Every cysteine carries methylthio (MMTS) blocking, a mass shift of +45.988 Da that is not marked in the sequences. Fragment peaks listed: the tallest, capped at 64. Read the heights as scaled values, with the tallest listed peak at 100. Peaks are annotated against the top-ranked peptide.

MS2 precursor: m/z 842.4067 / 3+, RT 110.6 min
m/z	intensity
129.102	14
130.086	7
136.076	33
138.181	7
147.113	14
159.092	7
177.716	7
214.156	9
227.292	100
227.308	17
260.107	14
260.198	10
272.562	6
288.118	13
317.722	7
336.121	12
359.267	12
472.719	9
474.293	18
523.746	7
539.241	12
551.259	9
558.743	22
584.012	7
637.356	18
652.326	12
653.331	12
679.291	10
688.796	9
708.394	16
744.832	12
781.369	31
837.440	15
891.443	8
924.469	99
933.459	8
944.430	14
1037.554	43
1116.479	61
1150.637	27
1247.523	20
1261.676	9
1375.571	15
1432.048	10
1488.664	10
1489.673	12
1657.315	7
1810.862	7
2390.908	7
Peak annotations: y1 147.11 | y2 260.20 | y3 359.27 | y4 474.29 | y5 637.36 | y6 708.39 | y7 837.44 | y8 924.47 | y9 1037.55 | y10 1150.64 | b5 539.24 | b6 652.33 | b7 781.37 | b8 944.43 | b8^2+ 472.72 | b10 1116.48 | b10^2+ 558.74 | b11 1247.52 | b12 1375.57 | b13 1488.66 | b13^2+ 744.83 | y1-H2O 129.10 | y1-NH3 130.09 | y11-NH3 1261.68 | b12-H2O^2+ 679.29 | int MQ 260.11 | int SEA 288.12 | int YGD 336.12 | Imm-Y 136.08 | b13 iso1 1489.67
Ranking:
1. MVHNGIEYGDMQLISEAYDVLK (very strong, 99%)
Chemical formula: C111H173N27O36S2 | Theoretical neutral mass: 2524.1978 Da | Bonds covered: 16 of 21 | Measured neutral mass: 2524.198 Da | Order taken from the database: M1-G5, G9-D10

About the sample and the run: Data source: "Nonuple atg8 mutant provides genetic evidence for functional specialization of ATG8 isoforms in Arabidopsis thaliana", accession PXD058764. The biological source of the sample is Arabidopsis thaliana. Sample conditions: strain: Col-0; material: seedlings, 7-day-old; extract: streptavidin pull-down of biotinylated proteins, on-bead trypsin digest. Digestion: trypsin. The instrument was Orbitrap Exploris 480, and the fragmentation method was HCD.